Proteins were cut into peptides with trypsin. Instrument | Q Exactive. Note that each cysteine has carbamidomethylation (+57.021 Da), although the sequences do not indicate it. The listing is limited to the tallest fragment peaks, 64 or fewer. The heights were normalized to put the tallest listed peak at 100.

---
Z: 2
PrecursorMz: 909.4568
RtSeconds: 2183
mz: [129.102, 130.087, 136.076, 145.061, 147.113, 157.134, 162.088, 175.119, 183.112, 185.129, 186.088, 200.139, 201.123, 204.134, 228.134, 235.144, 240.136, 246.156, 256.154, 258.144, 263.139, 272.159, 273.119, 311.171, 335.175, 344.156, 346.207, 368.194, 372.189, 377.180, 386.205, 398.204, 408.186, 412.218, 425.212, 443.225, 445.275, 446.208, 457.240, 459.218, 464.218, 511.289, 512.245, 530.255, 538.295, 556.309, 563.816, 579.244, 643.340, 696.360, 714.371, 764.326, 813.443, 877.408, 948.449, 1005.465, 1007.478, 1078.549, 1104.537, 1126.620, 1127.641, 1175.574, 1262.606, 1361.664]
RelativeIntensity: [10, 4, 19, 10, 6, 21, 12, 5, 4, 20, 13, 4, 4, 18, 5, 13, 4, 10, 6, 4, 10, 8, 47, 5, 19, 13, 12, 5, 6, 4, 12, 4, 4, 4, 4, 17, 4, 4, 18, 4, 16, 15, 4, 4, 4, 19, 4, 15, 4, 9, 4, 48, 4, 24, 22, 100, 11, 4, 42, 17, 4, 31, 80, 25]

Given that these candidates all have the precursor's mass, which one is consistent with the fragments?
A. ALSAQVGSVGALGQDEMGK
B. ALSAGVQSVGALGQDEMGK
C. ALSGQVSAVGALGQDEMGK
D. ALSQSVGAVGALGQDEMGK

It's C: ALSGQVSAVGALGQDEMGK. Matches (b and y ions) = 14 for A, 14 for B, 20 for C and 16 for D.

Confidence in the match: high
Explained peaks: 129.102 (y(1)-H2O) | 130.087 (y(1)-NH3) | 145.061 (SG internal) | 147.113 (y(1)) | 157.134 (a(2)) | 183.112 (LS-H2O internal) | 185.129 (b(2)) | 186.088 (GQ internal) | 200.139 (QV-CO internal) | 201.123 (LS internal) | 204.134 (y(2)) | 228.134 (QV internal) | 240.136 (LSG-H2O internal) | 258.144 (LSG internal) | 272.159 (b(3)) | 273.119 (SGQ internal) | 311.171 (b(4)-H2O) | 335.175 (y(3)) | 372.189 (SGQV internal) | 386.205 (LSGQ internal) | 446.208 (y(4)-H2O) | 457.240 (b(5)) | 464.218 (y(4)) | 538.295 (b(6)-H2O) | 556.309 (b(6)) | 579.244 (y(5)) | 643.340 (b(7)) | 696.360 (b(8)-H2O) | 714.371 (b(8)) | 764.326 (y(7)) | 813.443 (b(9)) | 877.408 (y(8)) | 948.449 (y(9)) | 1005.465 (y(10)) | 1104.537 (y(11)) | 1175.574 (y(12)) | 1262.606 (y(13)) | 1361.664 (y(14))